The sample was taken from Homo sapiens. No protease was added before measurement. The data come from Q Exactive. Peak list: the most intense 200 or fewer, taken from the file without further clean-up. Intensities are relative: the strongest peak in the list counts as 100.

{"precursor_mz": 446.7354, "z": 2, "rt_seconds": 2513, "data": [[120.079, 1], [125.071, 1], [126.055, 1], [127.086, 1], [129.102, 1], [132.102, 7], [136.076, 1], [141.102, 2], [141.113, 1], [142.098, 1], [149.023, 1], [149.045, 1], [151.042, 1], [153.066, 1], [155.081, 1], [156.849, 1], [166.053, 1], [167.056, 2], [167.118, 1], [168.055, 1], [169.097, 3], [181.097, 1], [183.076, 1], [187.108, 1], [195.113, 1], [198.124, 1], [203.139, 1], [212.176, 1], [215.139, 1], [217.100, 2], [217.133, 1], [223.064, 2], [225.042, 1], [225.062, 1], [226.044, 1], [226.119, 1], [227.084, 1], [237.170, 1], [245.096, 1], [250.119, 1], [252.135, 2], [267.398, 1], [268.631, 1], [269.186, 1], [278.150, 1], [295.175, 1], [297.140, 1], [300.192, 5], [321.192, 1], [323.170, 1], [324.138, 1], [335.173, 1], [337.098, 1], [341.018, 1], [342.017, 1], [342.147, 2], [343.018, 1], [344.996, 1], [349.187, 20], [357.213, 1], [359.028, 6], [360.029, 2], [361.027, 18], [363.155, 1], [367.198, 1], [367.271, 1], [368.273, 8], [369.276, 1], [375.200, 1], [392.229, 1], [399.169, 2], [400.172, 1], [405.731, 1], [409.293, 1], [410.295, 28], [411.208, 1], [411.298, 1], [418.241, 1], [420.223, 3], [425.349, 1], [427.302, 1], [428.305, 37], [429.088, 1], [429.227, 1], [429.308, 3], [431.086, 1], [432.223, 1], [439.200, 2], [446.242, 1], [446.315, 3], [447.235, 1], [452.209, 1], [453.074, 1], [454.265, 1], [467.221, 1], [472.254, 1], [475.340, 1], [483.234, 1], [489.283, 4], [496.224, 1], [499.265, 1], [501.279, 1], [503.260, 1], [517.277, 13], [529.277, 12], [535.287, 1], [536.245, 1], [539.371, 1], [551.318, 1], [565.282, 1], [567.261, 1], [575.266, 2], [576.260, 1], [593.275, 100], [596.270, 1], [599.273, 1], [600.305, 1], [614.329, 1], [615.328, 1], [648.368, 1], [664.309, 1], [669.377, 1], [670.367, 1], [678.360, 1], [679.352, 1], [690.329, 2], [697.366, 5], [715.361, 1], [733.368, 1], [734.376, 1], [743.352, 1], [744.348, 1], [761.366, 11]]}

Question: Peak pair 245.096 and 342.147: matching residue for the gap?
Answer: Gap: 97.051 | Match: proline (P) | Residue mass: 97.053

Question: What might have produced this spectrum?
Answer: M[Oxidation]PPPPGPAL, probability 99%

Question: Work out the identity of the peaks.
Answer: 127.086 internal PG-CO, 132.102 y1, 141.102 internal PA-CO, 155.081 internal PG, 167.118 internal PP-CO, 169.097 internal PA, 181.097 b2-CH4SO, 195.113 internal PP, 203.139 y2, 217.100 a2, 226.119 internal GPA, 227.084 b2-H2O, 245.096 b2, 252.135 internal PPG, 278.150 b3-CH4SO, 300.192 y3, 323.170 internal PGPA, 324.138 b3-H2O, 342.147 b3, 349.187 internal PPPG, 357.213 y4, 375.200 b4-CH4SO, 411.208 a4, 420.223 internal PPGPA, 439.200 b4, 446.242 internal PPPPG, 454.265 y5, 472.254 b5-CH4SO, 517.277 internal PPPGPA, 529.277 b6-CH4SO, 551.318 y6, 565.282 a6, 575.266 b6-H2O, 593.275 b6, 648.368 y7, 690.329 b7, 697.366 b8-CH4SO, 733.368 a8, 734.376 a8 isotope, 743.352 b8-H2O, 761.366 b8

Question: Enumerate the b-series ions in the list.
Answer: b2, b3, b4, b6, b7 and b8.

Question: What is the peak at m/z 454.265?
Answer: At m/z 454.265 the ion is y5, which denotes the last 5 residues (PGPAL), charge 1+.

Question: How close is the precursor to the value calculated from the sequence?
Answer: Calc. m/z 446.7335, error +4.3 ppm.